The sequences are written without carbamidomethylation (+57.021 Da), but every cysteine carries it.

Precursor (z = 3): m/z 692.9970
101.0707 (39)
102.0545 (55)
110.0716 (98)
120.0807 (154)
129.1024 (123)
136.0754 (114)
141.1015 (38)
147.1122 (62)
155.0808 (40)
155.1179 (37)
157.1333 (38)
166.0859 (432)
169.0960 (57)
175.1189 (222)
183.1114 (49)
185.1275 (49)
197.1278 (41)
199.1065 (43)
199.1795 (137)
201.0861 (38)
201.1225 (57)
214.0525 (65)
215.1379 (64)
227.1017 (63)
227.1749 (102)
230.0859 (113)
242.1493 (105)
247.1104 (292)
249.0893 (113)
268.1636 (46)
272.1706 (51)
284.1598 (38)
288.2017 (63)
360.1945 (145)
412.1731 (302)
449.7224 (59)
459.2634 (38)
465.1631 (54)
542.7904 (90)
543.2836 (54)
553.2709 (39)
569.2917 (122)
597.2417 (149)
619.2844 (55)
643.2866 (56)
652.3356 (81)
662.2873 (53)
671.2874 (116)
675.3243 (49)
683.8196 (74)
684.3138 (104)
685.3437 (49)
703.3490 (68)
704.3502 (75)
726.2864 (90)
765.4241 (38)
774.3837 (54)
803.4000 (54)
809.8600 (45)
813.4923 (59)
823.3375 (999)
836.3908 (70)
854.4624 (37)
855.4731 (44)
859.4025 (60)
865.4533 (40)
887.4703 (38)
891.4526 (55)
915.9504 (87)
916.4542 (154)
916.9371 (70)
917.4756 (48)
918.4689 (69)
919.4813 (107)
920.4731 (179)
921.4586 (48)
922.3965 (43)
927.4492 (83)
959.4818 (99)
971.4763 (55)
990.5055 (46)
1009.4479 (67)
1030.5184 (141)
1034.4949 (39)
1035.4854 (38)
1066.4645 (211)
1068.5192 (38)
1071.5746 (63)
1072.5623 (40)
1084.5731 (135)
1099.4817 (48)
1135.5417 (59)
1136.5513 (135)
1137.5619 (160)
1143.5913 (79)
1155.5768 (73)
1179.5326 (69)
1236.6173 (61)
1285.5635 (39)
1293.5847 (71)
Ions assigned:
* 175.1189 = y1
* 597.2417 = y4
* 726.2864 = y5
* 823.3375 = y6
* 412.1731 = y6++
* 922.3965 = y7
* 1009.4479 = y8
* 1066.4645 = y9
* 1179.5326 = y10
* 1293.5847 = y11
* 809.8600 = y14++
* 859.4025 = y15++
* 915.9504 = y16++
* 247.1104 = b2
* 360.1945 = b3
* 459.2634 = b4
* 449.7224 = b8++
* 1155.5768 = b11
* 183.1114 = b2-CH4SO
* 1137.5619 = b11-H2O
* 569.2917 = b11-H2O++
* 1236.6173 = b12-H2O
* 284.1598 = int SVP
* 102.0545 = immonium E
* 110.0716 = immonium H
* 120.0807 = immonium F
* 916.4542 = y16++ isotope
Candidate peptides:
  VM[Oxidation]LVSTHNLGSVPEFCDR: almost certain
PTMs: oxidation on M2
Monoisotopic mass: 2075.9768 Da
Mass error: -3.7 ppm
Matched intensity: 43%
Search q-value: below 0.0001
Order not shown by the fragments: V1-M2, S5-H7, F15-D17

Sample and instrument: Proteins were digested with trypsin. Instrument and fragmentation method: Orbitrap Exploris 480, HCD.